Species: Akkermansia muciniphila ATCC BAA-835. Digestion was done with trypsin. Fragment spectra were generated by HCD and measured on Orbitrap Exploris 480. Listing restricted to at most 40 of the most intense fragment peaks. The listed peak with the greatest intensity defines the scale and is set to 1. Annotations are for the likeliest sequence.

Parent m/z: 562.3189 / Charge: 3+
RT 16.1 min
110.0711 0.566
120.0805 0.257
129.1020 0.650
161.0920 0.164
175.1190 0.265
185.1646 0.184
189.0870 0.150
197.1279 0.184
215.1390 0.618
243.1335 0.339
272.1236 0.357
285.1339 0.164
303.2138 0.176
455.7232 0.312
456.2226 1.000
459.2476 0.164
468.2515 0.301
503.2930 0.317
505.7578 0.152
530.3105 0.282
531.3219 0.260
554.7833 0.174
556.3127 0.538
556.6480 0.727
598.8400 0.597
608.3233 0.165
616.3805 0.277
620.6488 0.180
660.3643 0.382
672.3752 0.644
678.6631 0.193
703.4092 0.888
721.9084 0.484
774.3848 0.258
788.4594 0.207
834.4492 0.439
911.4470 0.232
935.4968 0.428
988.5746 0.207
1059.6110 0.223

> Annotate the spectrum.
531.3219 is y4; 660.3643 is y5; 788.4594 is y6; 988.5746 is y8; 1059.6110 is y9; 530.3105 is y9^2; 598.8400 is y10^2; 672.3752 is y11^2; 721.9084 is y12^2; 243.1335 is b2; 129.1020 is y1-H2O; 608.3233 is b5-H2O; 215.1390 is a2; 556.3127 is prec-H2O^3; 285.1339 is FH internal; 110.0711 is immonium H; 120.0805 is immonium F; 556.6480 is prec-H2O^3 isotope

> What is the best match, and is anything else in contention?
ELVFHATVKEVREK - 99%

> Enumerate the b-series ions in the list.
b2.

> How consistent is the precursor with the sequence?
Expected m/z 562.3175; deviation +2.4 ppm.

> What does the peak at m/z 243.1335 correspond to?
For m/z 243.1335, the assignment is b2: the first 2 residues (EL), charge 1+.

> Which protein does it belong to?
Trigger factor (tig, B2UQZ3), residues 239 to 252.